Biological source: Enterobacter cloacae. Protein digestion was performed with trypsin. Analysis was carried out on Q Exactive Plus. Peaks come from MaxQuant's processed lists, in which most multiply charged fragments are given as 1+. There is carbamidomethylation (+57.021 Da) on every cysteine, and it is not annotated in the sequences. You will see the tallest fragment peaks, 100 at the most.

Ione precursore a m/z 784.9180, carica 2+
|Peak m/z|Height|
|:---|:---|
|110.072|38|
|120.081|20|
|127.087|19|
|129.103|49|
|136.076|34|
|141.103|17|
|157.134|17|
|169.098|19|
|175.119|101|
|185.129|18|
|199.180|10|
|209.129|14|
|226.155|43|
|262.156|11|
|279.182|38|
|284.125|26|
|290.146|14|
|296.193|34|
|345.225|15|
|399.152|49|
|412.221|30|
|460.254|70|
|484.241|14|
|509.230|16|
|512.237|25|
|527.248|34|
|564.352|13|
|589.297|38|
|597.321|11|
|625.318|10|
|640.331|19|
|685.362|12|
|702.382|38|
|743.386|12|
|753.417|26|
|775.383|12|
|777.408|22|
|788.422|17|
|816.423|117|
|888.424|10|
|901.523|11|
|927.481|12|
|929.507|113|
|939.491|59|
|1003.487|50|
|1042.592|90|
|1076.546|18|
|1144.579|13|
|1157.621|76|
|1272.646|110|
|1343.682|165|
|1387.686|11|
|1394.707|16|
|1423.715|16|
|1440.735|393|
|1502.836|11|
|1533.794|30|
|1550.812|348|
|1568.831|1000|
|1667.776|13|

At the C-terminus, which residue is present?
Arginine, symbol R.

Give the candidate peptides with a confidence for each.
KPADDLLNLEGLDR [secure]

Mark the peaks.
175.12 is y1, 290.15 is y2, 460.25 is y4, 589.30 is y5, 702.38 is y6, 816.42 is y7, 929.51 is y8, 1042.59 is y9, 1157.62 is y10, 1272.65 is y11, 1343.68 is y12, 1440.74 is y13, 226.16 is b2, 412.22 is b4, 527.25 is b5, 640.33 is b6, 753.42 is b7, 1423.72 is y13-NH3, 209.13 is b2-NH3, 279.18 is b3-H2O, 1568.83 is parent, 141.10 is internal-PA-CO, 169.10 is internal-PA, 284.13 is internal-PAD, 399.15 is internal-PADD, 512.24 is internal-PADDL, 625.32 is internal-PADDLL

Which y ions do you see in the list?
y1, y2, y4, y5, y6, y7, y8, y9, y10, y11, y12 and y13.

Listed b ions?
b2, b4, b5, b6 and b7.

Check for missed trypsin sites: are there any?
None present.

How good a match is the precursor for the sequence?
The calculated m/z comes out at 784.9176, for an error of +0.5 ppm.